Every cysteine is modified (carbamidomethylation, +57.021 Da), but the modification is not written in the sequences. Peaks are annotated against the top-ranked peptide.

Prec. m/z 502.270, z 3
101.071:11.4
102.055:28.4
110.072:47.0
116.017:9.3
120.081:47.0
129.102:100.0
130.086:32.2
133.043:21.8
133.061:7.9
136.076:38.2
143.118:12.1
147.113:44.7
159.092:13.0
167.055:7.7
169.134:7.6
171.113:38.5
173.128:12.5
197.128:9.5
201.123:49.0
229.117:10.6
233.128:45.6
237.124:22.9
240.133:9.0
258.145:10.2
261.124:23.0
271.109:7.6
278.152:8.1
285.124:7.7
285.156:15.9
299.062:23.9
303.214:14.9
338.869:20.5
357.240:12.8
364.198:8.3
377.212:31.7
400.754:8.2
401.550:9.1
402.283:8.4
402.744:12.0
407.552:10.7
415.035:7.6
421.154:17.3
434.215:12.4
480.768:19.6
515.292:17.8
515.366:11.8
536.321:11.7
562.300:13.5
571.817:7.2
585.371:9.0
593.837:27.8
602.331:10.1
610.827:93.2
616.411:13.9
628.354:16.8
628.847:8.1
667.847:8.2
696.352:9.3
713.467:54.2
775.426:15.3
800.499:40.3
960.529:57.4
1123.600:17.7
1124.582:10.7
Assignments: 129.102 (y1-H2O) | 130.086 (y1-NH3) | 133.043 (imm(C(cam))) | 136.076 (imm(Y)) | 143.118 (a2) | 147.113 (y1) | 171.113 (b2) | 233.128 (internal-PY-CO) | 261.124 (internal-PY) | 285.156 (b3) | 303.214 (y2) | 357.240 (y6(2+)) | 364.198 (b4-H2O) | 400.754 (y7(2+)) | 402.283 (y3) | 407.552 (y10(3+)) | 421.154 (internal-PYC) | 480.768 (y8(2+)) | 515.366 (y4) | 562.300 (y9(2+)) | 610.827 (y10(2+)) | 616.411 (y5) | 667.847 (y11(2+)) | 696.352 (y12(2+)) | 713.467 (y6) | 800.499 (y7) | 960.529 (y8) | 1123.600 (y9)
Peptide call: LGNPYCSPTLVRK
Est. probability: 99%
Chemical formula: C66H109N19O19S | Monoisotopic mass: 1503.7868 Da | Explained intensity: 58% | Bonds covered: 12 of 12 | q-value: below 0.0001 | Source protein: SH2 domain-containing protein 5 (SH2D5, Q6ZV89) | Position in protein: 225-237 | Organism: Homo sapiens | Precursor neutral mass: 1503.788 Da

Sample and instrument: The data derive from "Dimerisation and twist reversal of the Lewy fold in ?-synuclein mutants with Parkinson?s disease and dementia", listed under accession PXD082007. The sample is from Homo sapiens. Experimental condition: material: brain; extract: sarkosyl-insoluble fraction; clinical group: Parkinson's disease; method: label-free LC-MS/MS, Q Exactive Plus. Enzyme: trypsin. Fragmentation type: HCD.